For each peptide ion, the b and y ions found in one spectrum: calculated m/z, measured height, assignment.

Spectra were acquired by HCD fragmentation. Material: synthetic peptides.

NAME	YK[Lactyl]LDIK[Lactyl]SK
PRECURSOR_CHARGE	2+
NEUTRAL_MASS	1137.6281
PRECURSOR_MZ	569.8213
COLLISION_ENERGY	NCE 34
 m/z (Th)  Relative assignment
   147.11        11        y1
   234.14        17        y2
   364.19        40        b2
   434.26        31        y3
   477.27         4        b3
   488.29         8     y7 2+
   547.34        24        y4
   592.30         3        b4
   662.37        43        y5
   705.38         2        b5
   775.46       100        y6
   975.57        20        y7

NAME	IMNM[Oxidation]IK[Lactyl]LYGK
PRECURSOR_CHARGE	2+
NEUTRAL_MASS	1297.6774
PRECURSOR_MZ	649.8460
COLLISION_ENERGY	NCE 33
 m/z (Th)  Relative assignment
   147.11        31        y1
   204.13        95        y2
   245.13        39        b2
   359.17        32        b3
   367.20        83        y3
   397.24         8     y6 2+
   470.76         9     y7 2+
   480.28        73        y4
   506.21        28        b4
   527.78        15     y8 2+
   593.30        12     y9 2+
   619.29         8        b5
   680.40       100        y5
   793.48        83        y6
   819.41        13        b6
   940.52        32        y7
  1054.56        89        y8
  1185.60        39        y9

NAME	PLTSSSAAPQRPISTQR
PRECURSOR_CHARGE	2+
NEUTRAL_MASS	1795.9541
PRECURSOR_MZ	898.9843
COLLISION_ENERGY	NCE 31
 m/z (Th)  Relative assignment
   175.12       100        y1
   211.14        22        b2
   303.18        10        y2
   312.19        21        b3
   399.22        11        b4
   404.23        10        y3
   486.26        13        b5
   491.26        15        y4
   493.28         1     y8 2+
   541.81         9     y9 2+
   573.29         4        b6
   577.33         9    y10 2+
   597.32         1    b12 2+
   604.34         3        y5
   612.84         9    y11 2+
   644.33        20        b7
   656.36         9    y12 2+
   699.88         8    y13 2+
   701.39        44        y6
   715.36        29        b8
   743.39        12    y14 2+
   793.92        21    y15 2+
   811.93         5    b16 2+
   812.41        12        b9
   857.50         2        y7
   940.47         2       b10
  1082.61         9        y9
  1096.57        12       b11
  1153.64         1       y10
  1224.68         1       y11
  1306.71         4       b13
  1311.71         1       y12
  1393.74         1       b14
  1398.74         6       y13
  1494.79         2       b15
  1586.82         1       y15
  1622.85        20       b16

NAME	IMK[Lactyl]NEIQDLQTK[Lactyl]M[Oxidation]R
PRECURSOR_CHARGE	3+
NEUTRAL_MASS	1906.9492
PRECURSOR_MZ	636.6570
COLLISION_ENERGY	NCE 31
 m/z (Th)  Relative assignment
   175.12        56        y1
   245.13        18        b2
   261.64         1     y3 2+
   322.15        21        y2
   344.67        17     b5 2+
   376.19         6     y5 2+
   432.73        11     y6 2+
   445.25        30        b3
   522.27        39        y3
   522.76         5     b8 2+
   623.32        78        y4
   688.33       100        b5
   732.36         2    y11 2+
   751.38        52        y5
   801.42        37        b6
   864.46        15        y6
   867.43         2    b13 2+
   979.49        46        y7
  1044.50        21        b8
  1107.55        16        y8
  1157.59         2        b9

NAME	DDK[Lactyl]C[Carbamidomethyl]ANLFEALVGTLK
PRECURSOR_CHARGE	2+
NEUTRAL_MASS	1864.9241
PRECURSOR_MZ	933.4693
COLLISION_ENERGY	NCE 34
 m/z (Th)  Relative assignment
   147.11        12        y1
   231.06         5        b2
   260.20        14        y2
   361.24        11        y3
   418.27        67        y4
   431.18       100        b3
   517.33        32        y5
   630.42        19        y6
   701.46        24        y7
   830.50        26        y8
   977.57        48        y9
  1090.65        21       y10
  1204.69        24       y11
  1275.73        25       y12

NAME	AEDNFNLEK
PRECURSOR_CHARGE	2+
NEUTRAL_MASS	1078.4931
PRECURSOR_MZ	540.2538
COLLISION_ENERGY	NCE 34
 m/z (Th)  Relative assignment
   147.11        29        y1
   201.09        55        b2
   276.16        25        y2
   316.11         8        b3
   389.24        24        y3
   503.28        30        y4
   577.23         3        b5
   650.35        23        y5
   764.39        30        y6
   879.42       100        y7
  1008.46        12        y8

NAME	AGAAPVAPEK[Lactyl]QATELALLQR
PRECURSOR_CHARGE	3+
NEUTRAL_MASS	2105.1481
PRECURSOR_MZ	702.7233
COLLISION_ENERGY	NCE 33
 m/z (Th)  Relative assignment
   129.07        16        b2
   175.12        29        y1
   200.10       100        b3
   271.14        50        b4
   303.18        30        y2
   357.24         2     y6 2+
   368.19        11        b5
   416.26        54        y3
   467.26        46        b6
   482.76         2    b10 2+
   529.35        64        y4
   538.30        55        b7
   546.79         1    b11 2+
   600.38        98        y5
   632.83         1    b13 2+
   635.35         2        b8
   671.89         5    y11 2+
   697.35        10    b14 2+
   713.47        72        y6
   736.41         1    y12 2+
   784.94        39    y13 2+
   820.45        18    y14 2+
   842.51        59        y7
   918.51         8    y16 2+
   943.56        87        y8
   964.51        10       b10
   966.53         2    b19 2+
  1014.59        77        y9
  1092.57         9       b11
  1142.65        37       y10
  1163.61         6       b12
  1342.77        12       y11
  1393.70         5       b14
  1471.81         5       y12
  1568.86        15       y13
  1639.90         4       y14

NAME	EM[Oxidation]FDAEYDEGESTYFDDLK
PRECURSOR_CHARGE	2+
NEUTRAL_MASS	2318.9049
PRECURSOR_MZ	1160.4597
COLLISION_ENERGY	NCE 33
 m/z (Th)  Relative assignment
   147.11        33        y1
   260.20        47        y2
   277.09        88        b2
   375.22        29        y3
   424.15        16        b3
   490.25        81        y4
   539.18        15        b4
   637.32       100        y5
   800.38        58        y6
   901.43        36        y7
   988.46        65        y8
  1174.53        62       y10
  1303.57        38       y11
  1418.60        53       y12
  1581.66        39       y13

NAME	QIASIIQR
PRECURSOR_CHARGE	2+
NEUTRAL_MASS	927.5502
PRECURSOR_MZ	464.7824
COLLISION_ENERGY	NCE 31
 m/z (Th)  Relative assignment
   175.12        50        y1
   242.15        45        b2
   265.18         7     y4 2+
   303.18        21        y2
   313.19        10        b3
   400.22         8        b4
   416.26        44        y3
   513.30         3        b5
   529.35        38        y4
   616.38        71        y5
   687.41       100        y6
   800.50         2        y7

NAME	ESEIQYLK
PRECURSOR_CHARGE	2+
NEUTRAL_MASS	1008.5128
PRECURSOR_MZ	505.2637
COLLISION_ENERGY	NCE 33
 m/z (Th)  Relative assignment
   147.11       100        y1
   217.08        17        b2
   260.20        54        y2
   423.26        63        y3
   551.32        67        y4
   664.40        49        y5
   793.45        24        y6
   880.48        14        y7